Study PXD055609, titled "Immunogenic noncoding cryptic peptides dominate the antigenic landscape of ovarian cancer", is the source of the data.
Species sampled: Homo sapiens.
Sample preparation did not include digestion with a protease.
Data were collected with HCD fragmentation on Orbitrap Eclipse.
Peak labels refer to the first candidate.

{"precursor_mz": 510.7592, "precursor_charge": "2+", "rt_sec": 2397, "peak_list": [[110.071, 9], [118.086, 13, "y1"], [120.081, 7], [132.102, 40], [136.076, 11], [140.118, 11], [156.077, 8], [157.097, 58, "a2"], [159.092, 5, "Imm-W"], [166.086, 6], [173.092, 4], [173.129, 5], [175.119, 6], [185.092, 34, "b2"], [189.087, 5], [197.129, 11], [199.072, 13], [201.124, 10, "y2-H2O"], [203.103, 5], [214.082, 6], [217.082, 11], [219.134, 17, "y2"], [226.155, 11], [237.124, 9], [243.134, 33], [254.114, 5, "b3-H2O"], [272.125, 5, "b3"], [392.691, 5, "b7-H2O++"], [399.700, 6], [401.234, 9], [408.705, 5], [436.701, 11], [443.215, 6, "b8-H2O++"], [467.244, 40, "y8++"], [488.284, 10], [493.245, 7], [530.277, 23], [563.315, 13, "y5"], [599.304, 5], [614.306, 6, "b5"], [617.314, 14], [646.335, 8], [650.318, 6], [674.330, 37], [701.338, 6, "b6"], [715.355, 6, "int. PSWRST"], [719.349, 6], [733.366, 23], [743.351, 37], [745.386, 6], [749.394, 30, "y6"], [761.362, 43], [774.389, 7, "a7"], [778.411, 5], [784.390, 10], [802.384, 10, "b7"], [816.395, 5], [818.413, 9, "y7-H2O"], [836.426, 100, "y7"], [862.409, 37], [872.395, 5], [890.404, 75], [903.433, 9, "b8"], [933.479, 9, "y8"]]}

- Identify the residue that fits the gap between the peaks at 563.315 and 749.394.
  The spacing of 186.079 matches tryptophan (W), whose residue mass is 186.079.

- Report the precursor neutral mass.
  Mass (neutral) 1019.504 Da, computed as (m/z − 1.00728) × 2.

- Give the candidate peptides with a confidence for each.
  SPSWRSTTV, secure, 99%

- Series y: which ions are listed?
  y1, y2, y5, y6, y7 and y8.

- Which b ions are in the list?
  b2, b3, b5, b6, b7 and b8.

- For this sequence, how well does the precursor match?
  The theoretical value, m/z 510.7591, yields a relative error of +0.2 ppm.

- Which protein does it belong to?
  Unconventional myosin-Ic (MYO1C, O00159), residues 408 to 416.